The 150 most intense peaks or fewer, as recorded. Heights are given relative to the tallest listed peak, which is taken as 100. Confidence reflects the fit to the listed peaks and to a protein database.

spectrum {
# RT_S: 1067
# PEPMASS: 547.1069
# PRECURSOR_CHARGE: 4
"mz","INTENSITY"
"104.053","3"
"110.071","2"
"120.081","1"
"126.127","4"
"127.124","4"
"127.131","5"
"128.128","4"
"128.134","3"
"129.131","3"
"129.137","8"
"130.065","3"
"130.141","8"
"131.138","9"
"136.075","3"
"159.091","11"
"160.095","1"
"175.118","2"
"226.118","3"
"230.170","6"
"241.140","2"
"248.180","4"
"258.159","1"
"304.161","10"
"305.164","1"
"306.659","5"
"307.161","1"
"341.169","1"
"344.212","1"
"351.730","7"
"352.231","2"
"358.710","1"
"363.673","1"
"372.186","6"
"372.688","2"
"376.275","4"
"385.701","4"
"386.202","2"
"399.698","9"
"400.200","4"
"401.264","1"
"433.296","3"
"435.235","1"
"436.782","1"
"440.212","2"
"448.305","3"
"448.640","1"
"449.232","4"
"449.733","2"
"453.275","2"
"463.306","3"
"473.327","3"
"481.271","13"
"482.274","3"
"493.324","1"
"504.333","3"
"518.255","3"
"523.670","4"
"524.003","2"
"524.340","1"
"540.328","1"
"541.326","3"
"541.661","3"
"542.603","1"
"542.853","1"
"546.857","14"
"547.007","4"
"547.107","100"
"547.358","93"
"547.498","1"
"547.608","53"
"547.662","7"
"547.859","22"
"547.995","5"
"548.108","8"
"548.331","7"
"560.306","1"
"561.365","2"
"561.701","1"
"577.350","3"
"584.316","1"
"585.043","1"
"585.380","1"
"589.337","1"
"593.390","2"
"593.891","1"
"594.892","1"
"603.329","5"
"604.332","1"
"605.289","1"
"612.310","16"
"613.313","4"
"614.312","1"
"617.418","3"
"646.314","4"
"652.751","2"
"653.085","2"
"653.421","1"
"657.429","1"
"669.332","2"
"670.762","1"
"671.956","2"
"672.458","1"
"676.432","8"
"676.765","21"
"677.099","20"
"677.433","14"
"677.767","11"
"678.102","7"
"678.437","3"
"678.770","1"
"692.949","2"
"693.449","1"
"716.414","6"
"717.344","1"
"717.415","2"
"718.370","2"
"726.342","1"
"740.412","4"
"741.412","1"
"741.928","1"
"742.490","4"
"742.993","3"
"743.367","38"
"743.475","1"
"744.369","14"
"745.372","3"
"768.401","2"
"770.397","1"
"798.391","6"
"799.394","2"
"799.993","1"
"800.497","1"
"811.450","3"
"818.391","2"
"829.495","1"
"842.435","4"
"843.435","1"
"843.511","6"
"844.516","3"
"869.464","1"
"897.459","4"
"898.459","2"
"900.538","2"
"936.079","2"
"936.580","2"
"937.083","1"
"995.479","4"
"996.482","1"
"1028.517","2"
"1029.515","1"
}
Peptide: (tmt)-K(tmt)DVALK(tmt)PELAGK(tmt)
Conf.: 99%
Close rivals: n/a
Modifications: a TMT 6/10/11-plex tag on the N-terminus, a TMT 6/10/11-plex tag on K1, a TMT 6/10/11-plex tag on K6 and a TMT 6/10/11-plex tag on K12
Formula: C89[13C]16H181N19[15N]4O25
Precursor error: -1.5 ppm
Share of listed intensity explained: 48%
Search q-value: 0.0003
Protein's organism: Chaetomium thermophilum
Measured neutral mass: 2184.398 Da
Residues whose order the peaks leave open: P7-E8
Fragment assignments:
y1	376.275
y2	433.296
y3	504.333
y4	617.418
y6	843.511
y8++	657.429
y9++	692.949
y10++	742.490
y11++	799.993
b2++	351.730
b3++	401.264
b4++	436.782
b5++	493.324
b6++	671.956
b6+++	448.305
b8+++	523.670
b9+++	561.365
b10+++	585.043
p-H2O++++	542.603
p-NH3++++	542.853
p++++	547.107
whole tag	230.170
tag reporter	126.127
tag reporter	127.124
tag reporter	127.131
tag reporter	128.128
tag reporter	128.134
tag reporter	129.131
tag reporter	129.137
tag reporter	130.141
tag reporter	131.138
b2++ isotope	352.231
b6+++ isotope	448.640
b8+++ isotope	524.003
b8+++ 2nd isotope	524.340
p++++ isotope	547.358
p++++ 2nd isotope	547.608
p++++ 3rd isotope	547.859
b9+++ isotope	561.701
b10+++ isotope	585.380
b6++ isotope	672.458
y9++ isotope	693.449
y10++ isotope	742.993
y11++ isotope	800.497
y6 isotope	844.516

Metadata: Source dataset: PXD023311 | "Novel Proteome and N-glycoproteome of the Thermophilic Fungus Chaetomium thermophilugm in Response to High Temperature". This sample is of Thermochaetoides thermophila origin. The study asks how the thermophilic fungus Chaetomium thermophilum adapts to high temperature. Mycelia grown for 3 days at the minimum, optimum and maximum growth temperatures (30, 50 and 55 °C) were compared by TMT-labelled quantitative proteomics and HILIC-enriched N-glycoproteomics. Protein digestion was performed with trypsin. MS/MS on Q Exactive Plus, fragmentation by HCD.